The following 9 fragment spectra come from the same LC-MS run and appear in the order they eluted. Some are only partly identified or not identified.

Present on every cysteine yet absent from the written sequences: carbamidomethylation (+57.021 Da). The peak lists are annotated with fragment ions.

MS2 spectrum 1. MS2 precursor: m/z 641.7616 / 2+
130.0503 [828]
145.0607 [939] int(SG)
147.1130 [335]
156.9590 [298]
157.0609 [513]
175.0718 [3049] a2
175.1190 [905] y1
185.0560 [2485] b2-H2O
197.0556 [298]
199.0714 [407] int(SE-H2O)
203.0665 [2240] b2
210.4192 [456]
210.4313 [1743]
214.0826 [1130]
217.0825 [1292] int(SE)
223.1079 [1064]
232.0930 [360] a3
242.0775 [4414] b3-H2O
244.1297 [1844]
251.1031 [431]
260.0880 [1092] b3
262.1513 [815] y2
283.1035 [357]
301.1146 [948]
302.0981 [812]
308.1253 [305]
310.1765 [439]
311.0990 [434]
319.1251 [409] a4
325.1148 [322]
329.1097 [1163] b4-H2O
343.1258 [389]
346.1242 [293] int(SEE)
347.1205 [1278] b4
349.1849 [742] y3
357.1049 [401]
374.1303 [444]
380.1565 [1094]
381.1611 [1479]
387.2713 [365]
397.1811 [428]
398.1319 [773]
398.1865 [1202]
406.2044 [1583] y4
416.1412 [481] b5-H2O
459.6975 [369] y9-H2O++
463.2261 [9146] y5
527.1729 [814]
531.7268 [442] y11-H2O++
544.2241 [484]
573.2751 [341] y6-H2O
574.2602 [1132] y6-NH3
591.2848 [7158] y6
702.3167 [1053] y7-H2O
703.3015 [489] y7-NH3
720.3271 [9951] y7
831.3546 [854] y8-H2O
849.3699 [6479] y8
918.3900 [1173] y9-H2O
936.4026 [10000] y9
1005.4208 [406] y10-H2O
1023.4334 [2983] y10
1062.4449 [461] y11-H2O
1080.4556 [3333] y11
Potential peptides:
* DSGSSEEQGGSSR [99%]
Chemical formula: C46H75N17O26
Error: +1.3 ppm
Share of listed intensity explained: 80%

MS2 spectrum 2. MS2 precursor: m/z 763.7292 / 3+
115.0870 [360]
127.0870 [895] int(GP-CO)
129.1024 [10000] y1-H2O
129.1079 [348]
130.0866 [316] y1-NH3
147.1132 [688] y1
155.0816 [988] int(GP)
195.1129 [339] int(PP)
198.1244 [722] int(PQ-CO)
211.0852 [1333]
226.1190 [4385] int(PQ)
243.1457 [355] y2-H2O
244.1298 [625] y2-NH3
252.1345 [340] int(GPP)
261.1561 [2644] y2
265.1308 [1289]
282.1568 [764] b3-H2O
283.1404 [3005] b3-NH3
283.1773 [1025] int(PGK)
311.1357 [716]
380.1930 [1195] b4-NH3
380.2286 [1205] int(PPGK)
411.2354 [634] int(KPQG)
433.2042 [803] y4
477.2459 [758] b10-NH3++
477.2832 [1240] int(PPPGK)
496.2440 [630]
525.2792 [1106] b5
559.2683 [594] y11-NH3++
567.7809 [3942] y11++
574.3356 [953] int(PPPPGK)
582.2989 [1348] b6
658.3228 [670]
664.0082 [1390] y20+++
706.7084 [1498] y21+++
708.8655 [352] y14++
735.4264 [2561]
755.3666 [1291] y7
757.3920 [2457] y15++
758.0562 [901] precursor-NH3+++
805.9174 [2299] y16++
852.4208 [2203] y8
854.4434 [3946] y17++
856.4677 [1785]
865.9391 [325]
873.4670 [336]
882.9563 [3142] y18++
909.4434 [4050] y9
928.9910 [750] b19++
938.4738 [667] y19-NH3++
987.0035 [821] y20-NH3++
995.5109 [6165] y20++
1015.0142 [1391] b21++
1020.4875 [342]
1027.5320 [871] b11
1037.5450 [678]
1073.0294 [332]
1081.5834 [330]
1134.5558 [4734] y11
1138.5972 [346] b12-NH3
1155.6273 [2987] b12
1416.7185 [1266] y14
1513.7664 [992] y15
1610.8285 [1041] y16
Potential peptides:
* GNKPQGPPPPGKPQGPPPQGDNK [99%]
Chemical formula: C100H157N31O31
Error: -0.2 ppm
Share of listed intensity explained: 88%

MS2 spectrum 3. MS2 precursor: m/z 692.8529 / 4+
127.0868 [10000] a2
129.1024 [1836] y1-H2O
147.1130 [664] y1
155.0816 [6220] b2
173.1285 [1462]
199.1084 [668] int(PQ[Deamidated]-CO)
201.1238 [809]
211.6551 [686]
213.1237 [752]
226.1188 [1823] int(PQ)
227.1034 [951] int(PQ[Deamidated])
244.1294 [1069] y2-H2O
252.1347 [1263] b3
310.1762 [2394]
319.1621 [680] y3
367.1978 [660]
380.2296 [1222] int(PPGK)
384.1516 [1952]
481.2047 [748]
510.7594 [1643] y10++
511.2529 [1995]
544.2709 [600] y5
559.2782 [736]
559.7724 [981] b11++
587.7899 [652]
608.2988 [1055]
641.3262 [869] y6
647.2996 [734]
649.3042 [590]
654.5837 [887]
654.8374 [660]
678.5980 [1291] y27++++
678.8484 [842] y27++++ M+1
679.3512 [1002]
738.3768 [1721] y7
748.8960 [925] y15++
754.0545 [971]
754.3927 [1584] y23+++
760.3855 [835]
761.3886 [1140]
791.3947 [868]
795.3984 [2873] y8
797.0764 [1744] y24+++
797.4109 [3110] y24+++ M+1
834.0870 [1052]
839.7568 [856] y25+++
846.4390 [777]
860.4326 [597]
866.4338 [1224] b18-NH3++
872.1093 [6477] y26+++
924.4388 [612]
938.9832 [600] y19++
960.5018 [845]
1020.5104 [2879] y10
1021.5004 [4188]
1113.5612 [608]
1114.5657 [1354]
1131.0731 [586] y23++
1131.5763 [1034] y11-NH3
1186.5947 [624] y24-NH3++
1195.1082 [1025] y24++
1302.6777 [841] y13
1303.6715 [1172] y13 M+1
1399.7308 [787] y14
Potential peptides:
* GPPQQGGNRPQ[Deamidated]GPPPPGKPQGPPPQGDK [55%]
* GPPQQGGNRPQGPPPPGKPQ[Deamidated]GPPPQGDK [30%]
* GPPQQGGN[Deamidated]RPQGPPPPGKPQGPPPQGDK [15%]
The peaks do not settle the modification site.

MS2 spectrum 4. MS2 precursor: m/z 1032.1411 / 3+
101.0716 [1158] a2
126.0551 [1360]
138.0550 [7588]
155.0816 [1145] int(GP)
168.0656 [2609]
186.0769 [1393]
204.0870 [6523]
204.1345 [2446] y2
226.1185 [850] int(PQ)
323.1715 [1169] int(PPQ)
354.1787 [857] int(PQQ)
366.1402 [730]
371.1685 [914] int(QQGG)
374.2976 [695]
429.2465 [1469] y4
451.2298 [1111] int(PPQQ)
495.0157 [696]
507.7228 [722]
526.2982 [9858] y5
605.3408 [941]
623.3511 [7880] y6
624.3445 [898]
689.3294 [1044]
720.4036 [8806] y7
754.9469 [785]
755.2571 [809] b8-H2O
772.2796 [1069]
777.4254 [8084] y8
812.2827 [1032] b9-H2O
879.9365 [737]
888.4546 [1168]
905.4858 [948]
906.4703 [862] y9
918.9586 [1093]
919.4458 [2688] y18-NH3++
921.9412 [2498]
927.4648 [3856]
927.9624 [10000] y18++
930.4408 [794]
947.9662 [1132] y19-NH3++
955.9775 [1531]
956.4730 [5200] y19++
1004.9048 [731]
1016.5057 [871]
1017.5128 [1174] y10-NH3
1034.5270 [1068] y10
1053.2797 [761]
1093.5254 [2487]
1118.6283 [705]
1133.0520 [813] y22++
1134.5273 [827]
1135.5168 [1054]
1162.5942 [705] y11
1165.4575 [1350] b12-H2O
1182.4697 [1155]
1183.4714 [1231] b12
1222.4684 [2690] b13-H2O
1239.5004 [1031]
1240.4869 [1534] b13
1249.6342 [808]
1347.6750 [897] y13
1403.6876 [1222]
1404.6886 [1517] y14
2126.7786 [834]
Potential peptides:
* AGDGNQDDGPQQGPPQQGGQQQQ[Deamidated]GPPPPQGK [55%]
* AGDGNQDDGPQQGPPQQGGQQQ[Deamidated]QGPPPPQGK [30%]
The peaks do not settle the modification site.

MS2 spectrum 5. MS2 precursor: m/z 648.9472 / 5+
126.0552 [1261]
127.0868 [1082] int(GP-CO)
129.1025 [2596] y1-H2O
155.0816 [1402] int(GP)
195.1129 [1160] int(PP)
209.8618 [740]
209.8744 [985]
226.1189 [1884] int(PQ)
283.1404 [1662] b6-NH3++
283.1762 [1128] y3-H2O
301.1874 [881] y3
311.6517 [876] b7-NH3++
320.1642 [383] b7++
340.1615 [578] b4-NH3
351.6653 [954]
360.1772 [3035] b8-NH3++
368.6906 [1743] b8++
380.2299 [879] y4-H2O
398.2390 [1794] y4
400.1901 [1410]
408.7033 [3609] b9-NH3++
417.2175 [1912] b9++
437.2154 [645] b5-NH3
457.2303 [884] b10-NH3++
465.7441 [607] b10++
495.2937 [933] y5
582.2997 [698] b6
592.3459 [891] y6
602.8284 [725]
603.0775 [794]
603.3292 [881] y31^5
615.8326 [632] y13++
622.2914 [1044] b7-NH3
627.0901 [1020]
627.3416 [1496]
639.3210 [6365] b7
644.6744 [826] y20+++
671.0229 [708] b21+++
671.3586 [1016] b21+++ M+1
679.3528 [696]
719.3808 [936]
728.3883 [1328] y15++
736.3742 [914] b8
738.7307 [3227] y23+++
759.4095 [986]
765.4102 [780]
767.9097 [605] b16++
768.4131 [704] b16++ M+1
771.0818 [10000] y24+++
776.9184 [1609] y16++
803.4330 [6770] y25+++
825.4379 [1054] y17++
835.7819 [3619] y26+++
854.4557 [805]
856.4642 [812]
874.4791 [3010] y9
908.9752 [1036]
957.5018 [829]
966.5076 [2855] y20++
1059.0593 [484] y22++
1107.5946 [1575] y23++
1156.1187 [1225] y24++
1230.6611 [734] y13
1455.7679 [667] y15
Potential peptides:
* GGNKPQGPPPPPGKPQGPPPQGGNKPQGPPPPGK [99%]
Chemical formula: C145H226N44O41
Error: +1.4 ppm
Share of listed intensity explained: 84%

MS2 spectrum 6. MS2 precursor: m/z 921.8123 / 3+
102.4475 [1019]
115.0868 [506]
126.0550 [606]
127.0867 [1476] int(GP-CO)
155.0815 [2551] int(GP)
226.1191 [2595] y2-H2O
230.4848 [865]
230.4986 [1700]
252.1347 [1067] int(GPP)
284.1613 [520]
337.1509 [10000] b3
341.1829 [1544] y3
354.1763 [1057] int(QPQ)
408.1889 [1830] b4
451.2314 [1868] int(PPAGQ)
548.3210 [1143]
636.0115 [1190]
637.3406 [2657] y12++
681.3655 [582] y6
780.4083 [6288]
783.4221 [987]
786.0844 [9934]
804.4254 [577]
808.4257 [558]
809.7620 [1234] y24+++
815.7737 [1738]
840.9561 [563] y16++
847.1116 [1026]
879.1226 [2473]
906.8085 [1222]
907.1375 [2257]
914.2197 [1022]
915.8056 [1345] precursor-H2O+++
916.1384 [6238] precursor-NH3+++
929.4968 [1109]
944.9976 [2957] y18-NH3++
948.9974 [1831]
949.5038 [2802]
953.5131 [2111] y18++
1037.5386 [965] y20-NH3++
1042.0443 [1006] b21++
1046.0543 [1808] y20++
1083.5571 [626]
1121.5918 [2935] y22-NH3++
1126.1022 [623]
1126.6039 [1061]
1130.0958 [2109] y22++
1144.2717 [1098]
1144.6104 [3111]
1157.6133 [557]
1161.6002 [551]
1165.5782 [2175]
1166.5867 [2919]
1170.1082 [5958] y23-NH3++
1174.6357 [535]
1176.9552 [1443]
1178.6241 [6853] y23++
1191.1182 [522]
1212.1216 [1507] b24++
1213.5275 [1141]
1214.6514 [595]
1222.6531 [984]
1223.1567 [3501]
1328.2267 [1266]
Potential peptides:
* [Gln->pyro-Glu]-QPQAPPAGQPQGPPRPPQGGRPSRPPQ [90%]
Chemical formula: C120H187N41O35
Error: +1.4 ppm
Share of listed intensity explained: 50%

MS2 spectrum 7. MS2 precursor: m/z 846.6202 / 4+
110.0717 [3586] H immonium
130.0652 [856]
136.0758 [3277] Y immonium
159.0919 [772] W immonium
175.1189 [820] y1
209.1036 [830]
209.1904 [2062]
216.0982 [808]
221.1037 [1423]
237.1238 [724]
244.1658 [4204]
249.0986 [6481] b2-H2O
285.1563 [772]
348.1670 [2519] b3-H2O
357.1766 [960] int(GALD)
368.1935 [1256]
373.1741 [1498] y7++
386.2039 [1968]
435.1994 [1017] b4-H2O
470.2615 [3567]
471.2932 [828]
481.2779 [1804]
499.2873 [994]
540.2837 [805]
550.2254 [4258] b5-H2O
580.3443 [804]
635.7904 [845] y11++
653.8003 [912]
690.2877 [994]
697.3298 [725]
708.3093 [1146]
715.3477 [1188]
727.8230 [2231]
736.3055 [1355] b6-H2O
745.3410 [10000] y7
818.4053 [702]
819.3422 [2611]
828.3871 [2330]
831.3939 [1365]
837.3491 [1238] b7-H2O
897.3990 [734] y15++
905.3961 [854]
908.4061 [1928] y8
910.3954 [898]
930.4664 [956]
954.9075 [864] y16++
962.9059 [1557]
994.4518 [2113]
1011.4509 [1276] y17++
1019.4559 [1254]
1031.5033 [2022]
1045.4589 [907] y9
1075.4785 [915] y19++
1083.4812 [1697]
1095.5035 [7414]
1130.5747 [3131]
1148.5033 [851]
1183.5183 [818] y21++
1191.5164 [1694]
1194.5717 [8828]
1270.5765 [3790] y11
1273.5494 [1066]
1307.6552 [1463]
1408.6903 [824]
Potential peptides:
* Q[Deamidated]HVSDWTYSEGALDEAHWPQHYPACGGQR [90%]
Chemical formula: C148H203N43O48S
Error: +0.9 ppm
Share of listed intensity explained: 40%

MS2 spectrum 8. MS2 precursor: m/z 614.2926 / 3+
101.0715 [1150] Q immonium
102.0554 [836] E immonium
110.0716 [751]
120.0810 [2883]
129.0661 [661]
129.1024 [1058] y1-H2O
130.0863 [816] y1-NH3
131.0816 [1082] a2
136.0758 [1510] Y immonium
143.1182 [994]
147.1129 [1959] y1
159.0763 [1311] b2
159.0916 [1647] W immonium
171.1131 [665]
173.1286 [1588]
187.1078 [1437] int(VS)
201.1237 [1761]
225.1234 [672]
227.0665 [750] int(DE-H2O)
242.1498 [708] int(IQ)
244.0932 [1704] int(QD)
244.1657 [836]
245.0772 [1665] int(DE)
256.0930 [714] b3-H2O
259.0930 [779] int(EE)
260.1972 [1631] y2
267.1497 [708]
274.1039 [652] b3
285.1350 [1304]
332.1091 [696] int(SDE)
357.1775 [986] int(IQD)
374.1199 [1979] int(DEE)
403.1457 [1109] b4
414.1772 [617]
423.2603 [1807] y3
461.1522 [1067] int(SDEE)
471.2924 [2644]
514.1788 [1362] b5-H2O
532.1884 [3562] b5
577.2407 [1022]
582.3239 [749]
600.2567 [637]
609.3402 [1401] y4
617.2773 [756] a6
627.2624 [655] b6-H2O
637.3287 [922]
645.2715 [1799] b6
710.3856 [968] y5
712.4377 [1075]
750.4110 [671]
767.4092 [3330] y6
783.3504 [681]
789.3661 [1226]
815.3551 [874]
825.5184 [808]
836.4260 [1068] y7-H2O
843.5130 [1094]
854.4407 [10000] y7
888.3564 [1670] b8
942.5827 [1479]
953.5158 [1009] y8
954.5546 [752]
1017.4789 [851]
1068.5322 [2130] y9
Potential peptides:
* ASDEEIQDVSGTWYLK [99%]
Chemical formula: C81H121N19O30
Error: +1.8 ppm
Share of listed intensity explained: 67%

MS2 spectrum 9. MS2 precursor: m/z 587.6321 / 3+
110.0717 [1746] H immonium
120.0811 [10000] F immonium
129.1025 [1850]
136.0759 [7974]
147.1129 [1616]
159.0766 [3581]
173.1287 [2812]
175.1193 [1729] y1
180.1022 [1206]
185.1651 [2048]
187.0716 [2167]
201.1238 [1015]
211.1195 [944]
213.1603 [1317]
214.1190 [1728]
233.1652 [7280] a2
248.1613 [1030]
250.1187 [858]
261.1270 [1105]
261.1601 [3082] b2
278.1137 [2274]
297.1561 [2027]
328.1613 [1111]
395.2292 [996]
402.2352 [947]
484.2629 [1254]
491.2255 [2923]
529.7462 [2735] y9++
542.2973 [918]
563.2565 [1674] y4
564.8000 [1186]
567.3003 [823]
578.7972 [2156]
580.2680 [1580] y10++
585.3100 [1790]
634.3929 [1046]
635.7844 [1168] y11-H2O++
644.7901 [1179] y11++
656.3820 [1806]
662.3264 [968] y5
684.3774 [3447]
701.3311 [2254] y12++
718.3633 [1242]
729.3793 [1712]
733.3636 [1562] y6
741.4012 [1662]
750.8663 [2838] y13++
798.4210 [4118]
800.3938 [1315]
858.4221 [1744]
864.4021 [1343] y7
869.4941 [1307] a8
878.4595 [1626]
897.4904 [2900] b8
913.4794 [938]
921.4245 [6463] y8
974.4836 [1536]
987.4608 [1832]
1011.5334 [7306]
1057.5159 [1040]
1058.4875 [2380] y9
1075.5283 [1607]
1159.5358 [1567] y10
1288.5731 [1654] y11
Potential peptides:
* FLVIETHGMAVSWDR [99%]
Chemical formula: C80H121N21O22S
Error: +1.6 ppm
Share of listed intensity explained: 41%

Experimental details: Source species: Homo sapiens. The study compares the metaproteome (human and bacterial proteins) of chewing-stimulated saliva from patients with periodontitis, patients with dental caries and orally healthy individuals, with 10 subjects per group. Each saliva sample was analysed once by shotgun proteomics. Sample details: material: stimulated saliva; extract: LysC and trypsin digest; method: nano-LC C18 reversed phase, Q Exactive HF, top12 DDA HCD. For these spectra the fragmentation method was HCD.